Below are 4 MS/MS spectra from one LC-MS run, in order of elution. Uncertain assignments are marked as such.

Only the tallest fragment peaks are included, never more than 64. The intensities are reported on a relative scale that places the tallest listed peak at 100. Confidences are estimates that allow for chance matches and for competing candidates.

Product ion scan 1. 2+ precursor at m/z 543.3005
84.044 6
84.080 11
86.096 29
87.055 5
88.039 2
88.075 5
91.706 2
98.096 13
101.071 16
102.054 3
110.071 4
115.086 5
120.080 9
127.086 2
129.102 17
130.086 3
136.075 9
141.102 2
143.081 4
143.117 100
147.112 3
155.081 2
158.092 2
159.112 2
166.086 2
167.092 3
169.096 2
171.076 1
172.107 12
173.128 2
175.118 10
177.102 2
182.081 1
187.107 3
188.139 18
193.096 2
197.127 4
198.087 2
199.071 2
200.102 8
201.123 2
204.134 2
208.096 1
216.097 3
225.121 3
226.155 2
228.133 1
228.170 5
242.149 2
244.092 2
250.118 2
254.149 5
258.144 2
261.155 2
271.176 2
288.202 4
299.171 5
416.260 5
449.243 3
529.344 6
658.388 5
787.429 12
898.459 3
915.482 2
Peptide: [+57.0215]-LQEEIQLR
Estimated confidence: high
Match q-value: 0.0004
Fragment ions:
mz,ion
175.118,y1
288.202,y2
416.260,y3
529.344,y4
658.388,y5
787.429,y6
915.482,y7
299.171,b2
158.092,y1-NH3
898.459,y7-NH3
449.243,y7-H2O²⁺
143.117,a1
271.176,a2
242.149,internal IQ
84.044,E-H2O immonium
86.096,L/I immonium
101.071,Q immonium
102.054,E immonium

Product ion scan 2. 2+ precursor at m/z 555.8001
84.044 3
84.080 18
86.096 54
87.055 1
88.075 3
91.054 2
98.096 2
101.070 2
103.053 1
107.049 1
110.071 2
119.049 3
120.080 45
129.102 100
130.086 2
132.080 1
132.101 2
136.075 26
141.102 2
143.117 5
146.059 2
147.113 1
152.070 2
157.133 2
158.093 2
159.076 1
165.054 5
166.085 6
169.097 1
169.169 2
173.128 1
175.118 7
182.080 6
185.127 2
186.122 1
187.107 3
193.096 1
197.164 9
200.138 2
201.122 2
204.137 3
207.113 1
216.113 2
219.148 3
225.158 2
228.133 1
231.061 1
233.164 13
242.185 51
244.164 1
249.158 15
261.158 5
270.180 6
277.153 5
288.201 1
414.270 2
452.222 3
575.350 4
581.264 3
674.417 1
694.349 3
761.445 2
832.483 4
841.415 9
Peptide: [+57.0215]-VIFLENYR
Estimated confidence: low
Fragment ions:
mz,ion
175.118,y1
452.222,y3
581.264,y4
694.349,y5
841.415,y6
270.180,b2
158.093,y1-NH3
129.102,a1
242.185,a2
233.164,internal IF-CO
261.158,internal IF
84.044,E-H2O immonium
86.096,L/I immonium
87.055,N immonium
120.080,F immonium
136.075,Y immonium

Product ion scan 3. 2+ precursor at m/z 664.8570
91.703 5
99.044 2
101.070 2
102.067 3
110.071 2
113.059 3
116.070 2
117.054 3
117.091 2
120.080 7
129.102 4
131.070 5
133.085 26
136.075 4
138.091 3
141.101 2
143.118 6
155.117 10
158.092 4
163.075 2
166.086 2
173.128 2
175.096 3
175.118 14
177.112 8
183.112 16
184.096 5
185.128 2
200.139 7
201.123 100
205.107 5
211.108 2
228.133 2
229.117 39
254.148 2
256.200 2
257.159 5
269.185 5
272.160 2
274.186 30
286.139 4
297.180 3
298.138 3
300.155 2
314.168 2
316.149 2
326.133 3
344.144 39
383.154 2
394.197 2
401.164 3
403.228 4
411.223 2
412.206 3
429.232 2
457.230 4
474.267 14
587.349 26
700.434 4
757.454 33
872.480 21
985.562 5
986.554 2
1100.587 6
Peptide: N[+0.9840]LDLDGIIAEVR
Estimated confidence: very high
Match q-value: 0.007
Fragment ions:
mz,ion
175.118,y1
274.186,y2
403.228,y3
474.267,y4
587.349,y5
700.434,y6
757.454,y7
872.480,y8
985.562,y9
1100.587,y10
229.117,b2
344.144,b3
457.230,b4
158.092,y1-NH3
257.159,y2-NH3
211.108,b2-H2O
326.133,b3-H2O
201.123,a2
316.149,a3
429.232,a4
185.128,internal IA
286.139,internal LDG
300.155,internal AEV
314.168,internal IAE
401.164,internal DLDG

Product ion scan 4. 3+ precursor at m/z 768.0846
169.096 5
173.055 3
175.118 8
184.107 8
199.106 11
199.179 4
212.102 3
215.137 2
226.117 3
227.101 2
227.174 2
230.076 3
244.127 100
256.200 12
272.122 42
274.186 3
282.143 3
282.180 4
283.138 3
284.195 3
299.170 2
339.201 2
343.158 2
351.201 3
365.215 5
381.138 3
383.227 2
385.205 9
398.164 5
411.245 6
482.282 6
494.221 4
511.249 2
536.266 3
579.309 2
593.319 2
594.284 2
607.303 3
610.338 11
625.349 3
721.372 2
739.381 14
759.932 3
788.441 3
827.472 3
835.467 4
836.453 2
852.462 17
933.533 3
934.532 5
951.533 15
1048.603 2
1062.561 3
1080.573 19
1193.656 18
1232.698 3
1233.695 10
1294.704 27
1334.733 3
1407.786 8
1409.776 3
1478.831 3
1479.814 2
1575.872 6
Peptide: [+57.0215]-DVILDNPALTLEVLEQAHVR
Estimated confidence: high
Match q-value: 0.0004
Fragment ions:
mz,ion
175.118,y1
274.186,y2
411.245,y3
482.282,y4
610.338,y5
739.381,y6
852.462,y7
951.533,y8
1080.573,y9
1193.656,y10
1294.704,y11
1407.786,y12
1478.831,y13
1575.872,y14
788.441,y14²⁺
173.055,b1
272.122,b2
385.205,b3
721.372,y6-H2O
1062.561,y9-H2O
836.453,y15-H2O²⁺
244.127,a2
169.096,internal PA
184.107,internal NP-CO
199.179,internal IL-CO
212.102,internal NP
215.137,internal LT
227.174,internal IL
230.076,internal DN
282.180,internal PAL
283.138,internal NPA
343.158,internal LDN
383.227,internal PALT
398.164,internal DNPA
625.349,internal PALTLE

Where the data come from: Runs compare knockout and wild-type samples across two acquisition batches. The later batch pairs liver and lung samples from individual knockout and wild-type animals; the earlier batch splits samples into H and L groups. Enzyme: trypsin. For these spectra the fragmentation method was HCD.